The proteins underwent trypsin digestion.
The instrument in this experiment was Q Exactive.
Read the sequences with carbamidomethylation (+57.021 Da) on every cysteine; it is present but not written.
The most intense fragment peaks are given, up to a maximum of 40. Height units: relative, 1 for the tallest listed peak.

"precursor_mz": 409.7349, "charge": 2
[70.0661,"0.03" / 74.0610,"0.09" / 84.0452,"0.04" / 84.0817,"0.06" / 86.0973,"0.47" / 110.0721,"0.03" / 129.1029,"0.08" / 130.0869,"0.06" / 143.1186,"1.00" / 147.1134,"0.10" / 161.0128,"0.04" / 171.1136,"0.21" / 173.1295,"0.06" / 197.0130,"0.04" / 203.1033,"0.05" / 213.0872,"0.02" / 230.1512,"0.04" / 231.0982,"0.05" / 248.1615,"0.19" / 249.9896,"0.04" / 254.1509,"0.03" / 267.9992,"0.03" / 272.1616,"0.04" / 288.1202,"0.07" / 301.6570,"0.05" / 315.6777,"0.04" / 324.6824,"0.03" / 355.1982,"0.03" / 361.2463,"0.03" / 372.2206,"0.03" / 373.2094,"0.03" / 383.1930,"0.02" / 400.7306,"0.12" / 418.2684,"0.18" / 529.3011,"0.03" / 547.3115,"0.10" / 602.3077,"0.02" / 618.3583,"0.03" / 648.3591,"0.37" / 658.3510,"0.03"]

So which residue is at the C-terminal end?
Residue: lysine (K).

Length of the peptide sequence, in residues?
8 residues.

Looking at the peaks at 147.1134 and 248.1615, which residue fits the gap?
Observed 101.0481, residue mass 101.0477, matched to threonine (T).

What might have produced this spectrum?
GLTEGLTK (secure)

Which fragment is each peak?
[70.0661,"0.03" ? / 74.0610,"0.09" imm. T / 84.0452,"0.04" imm. E-H2O / 84.0817,"0.06" imm. K-NH3 / 86.0973,"0.47" imm. L/I / 110.0721,"0.03" ? / 129.1029,"0.08" y1-H2O / 130.0869,"0.06" y1-NH3 / 143.1186,"1.00" a2 / 147.1134,"0.10" y1 / 161.0128,"0.04" ? / 171.1136,"0.21" b2 / 173.1295,"0.06" ? / 197.0130,"0.04" ? / 203.1033,"0.05" internal TE-CO / 213.0872,"0.02" internal TE-H2O / 230.1512,"0.04" y2-H2O / 231.0982,"0.05" internal TE / 248.1615,"0.19" y2 / 249.9896,"0.04" ? / 254.1509,"0.03" b3-H2O / 267.9992,"0.03" ? / 272.1616,"0.04" b3 / 288.1202,"0.07" internal TEG / 301.6570,"0.05" ? / 315.6777,"0.04" y6-H2O++ / 324.6824,"0.03" y6++ / 355.1982,"0.03" ? / 361.2463,"0.03" y3 / 372.2206,"0.03" y7-H2O++ / 373.2094,"0.03" ? / 383.1930,"0.02" b4-H2O / 400.7306,"0.12" parent-H2O++ / 418.2684,"0.18" y4 / 529.3011,"0.03" y5-H2O / 547.3115,"0.10" y5 / 602.3077,"0.02" ? / 618.3583,"0.03" ? / 648.3591,"0.37" y6 / 658.3510,"0.03" ?]

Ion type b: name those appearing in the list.
b2 and b3.